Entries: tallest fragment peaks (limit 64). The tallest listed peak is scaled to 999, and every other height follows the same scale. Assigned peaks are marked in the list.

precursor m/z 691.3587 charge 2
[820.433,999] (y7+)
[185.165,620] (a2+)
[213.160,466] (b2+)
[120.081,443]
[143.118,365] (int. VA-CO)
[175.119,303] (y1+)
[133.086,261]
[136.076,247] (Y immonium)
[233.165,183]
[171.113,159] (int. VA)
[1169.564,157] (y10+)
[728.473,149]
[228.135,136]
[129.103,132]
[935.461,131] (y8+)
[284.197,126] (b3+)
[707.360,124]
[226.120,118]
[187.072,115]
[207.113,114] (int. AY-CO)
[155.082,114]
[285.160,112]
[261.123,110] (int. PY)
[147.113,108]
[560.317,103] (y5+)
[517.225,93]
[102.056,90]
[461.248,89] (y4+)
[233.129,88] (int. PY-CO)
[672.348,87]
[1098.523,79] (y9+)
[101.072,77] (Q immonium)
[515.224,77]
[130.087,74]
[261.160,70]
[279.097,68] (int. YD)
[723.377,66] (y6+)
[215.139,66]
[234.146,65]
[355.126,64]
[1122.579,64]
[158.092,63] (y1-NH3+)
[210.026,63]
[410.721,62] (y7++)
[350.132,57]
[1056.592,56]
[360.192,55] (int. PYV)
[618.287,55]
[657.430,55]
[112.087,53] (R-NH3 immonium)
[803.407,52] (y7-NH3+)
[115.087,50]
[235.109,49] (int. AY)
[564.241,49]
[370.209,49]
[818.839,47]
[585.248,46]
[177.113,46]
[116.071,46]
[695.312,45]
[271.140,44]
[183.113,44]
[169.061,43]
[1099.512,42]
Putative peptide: IVAYDPYVSQAR
Estimated confidence: very strong, 99%
Chemical formula: C63H96N16O19; Bonds covered: 8 of 11; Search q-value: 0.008; Protein match: D-3-phosphoglycerate dehydrogenase (serA, I7FJ29); Position in protein: 167-178; Taxon: Mycolicibacterium smegmatis; Neutral mass: 1380.703 Da; Cleavage: one end was not made by the enzyme; Order not shown by the fragments: I1-V2, S9-A11

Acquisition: The sample was obtained from Mycolicibacterium smegmatis MC2 155. The sample: strain: MC2155; treatment: anti-FLAG co-immunoprecipitation. Proteins were proteolysed with trypsin. Instrument used: Q Exactive.